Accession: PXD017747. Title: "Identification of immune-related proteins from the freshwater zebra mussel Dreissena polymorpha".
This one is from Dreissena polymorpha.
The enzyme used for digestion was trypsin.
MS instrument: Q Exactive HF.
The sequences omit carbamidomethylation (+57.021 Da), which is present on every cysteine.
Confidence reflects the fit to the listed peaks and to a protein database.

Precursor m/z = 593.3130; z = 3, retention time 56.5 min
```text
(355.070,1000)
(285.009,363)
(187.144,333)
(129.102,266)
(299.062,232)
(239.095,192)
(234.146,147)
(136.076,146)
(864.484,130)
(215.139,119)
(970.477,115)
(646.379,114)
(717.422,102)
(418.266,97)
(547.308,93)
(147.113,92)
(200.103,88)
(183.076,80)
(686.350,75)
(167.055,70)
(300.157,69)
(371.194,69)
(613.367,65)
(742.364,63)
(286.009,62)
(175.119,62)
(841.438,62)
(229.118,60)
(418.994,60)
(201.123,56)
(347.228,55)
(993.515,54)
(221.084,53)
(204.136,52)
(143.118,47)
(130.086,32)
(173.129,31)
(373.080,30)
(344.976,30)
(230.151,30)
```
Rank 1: AQTKEQVEFAVEAISK
Confidence: fairly confident, 90%
Modified residues: none; Chemical formula: C78H128N20O27; Intensity explained: 33%; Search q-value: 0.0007; Source protein: Myosin motor domain-containing protein (DPMN_026642, A0A9D4RDQ0); Protein's organism: Dreissena polymorpha; Order not shown by the fragments: A1-Q2, T3-Q6
Fragment assignments:
y1-H2O	129.102
y1-NH3	130.086
y1	147.113
b2-NH3	183.076
b2	200.103
y4-NH3^2	201.123
y2	234.146
int. AVE	300.157
y3	347.228
int. AVEA	371.194
y4	418.266
y5	547.308
y6	646.379
b6	686.350
y7	717.422
y8	864.484
y9	993.515